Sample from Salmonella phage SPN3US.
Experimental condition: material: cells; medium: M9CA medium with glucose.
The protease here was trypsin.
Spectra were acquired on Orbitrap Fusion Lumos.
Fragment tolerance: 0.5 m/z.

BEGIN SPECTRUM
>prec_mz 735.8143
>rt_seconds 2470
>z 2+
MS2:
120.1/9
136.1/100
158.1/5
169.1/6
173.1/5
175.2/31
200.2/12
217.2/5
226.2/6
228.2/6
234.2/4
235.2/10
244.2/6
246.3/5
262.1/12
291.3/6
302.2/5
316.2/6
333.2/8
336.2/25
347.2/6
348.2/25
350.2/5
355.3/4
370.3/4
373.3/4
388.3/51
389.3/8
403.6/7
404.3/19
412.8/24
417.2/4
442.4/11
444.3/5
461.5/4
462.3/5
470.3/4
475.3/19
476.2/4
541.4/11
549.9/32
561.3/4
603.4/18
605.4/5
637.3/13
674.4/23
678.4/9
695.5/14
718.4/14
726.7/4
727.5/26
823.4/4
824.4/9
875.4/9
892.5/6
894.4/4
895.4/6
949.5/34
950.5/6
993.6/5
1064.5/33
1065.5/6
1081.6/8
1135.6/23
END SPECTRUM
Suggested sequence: DGYADGW[Dioxidation]AQAGTAR (confidence 0.90)
Mods: dioxidation on W7
Formula: C61H87N19O24
Calculated monoisotopic mass: 1469.6171 Da
Mass error: -2.1 ppm
Explained intensity: 49%
Neutral mass: 1469.614 Da
Fragment annotation:
175.2: y1
246.3: y2
347.2: y3
404.3: y4
475.3: y5
603.4: y6
674.4: y7
892.5: y8
949.5: y9
1064.5: y10
1135.6: y11
678.4: y13++
173.1: b2
336.2: b3
158.1: y1-NH3
228.2: y2-H2O
875.4: y8-NH3
561.3: b6-H2O
136.1: imm Y
476.2: y5 isotope
950.5: y9 isotope
1065.5: y10 isotope